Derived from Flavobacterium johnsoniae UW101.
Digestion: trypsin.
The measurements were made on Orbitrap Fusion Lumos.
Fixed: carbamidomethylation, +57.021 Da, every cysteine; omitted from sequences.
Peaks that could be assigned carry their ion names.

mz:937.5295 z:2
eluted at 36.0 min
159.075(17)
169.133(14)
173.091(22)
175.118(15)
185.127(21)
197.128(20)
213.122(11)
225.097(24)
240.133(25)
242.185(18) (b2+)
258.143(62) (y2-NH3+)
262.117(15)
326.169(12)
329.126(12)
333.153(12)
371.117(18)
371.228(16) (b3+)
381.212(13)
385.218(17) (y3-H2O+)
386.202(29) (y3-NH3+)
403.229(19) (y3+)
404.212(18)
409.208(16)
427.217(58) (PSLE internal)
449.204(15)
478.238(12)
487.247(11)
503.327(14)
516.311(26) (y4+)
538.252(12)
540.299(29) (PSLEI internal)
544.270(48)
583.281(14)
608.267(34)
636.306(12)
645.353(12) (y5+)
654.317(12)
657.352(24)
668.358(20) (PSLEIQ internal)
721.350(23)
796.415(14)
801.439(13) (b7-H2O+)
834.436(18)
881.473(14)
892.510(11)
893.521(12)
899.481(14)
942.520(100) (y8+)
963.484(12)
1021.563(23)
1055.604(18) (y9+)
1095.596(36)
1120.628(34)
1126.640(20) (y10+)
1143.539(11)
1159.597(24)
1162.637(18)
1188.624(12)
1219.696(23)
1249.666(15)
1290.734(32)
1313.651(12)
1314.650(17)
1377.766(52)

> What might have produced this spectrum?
{"LKEYTIAIPSLEIQQK": 0.99}

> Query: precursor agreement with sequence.
The theoretical value, m/z 937.5353, yields a relative error of -6.2 ppm.

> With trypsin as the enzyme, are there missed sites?
Cleavage was missed after K2, for a total of 1.

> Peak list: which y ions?
y3, y4, y5, y8, y9 and y10.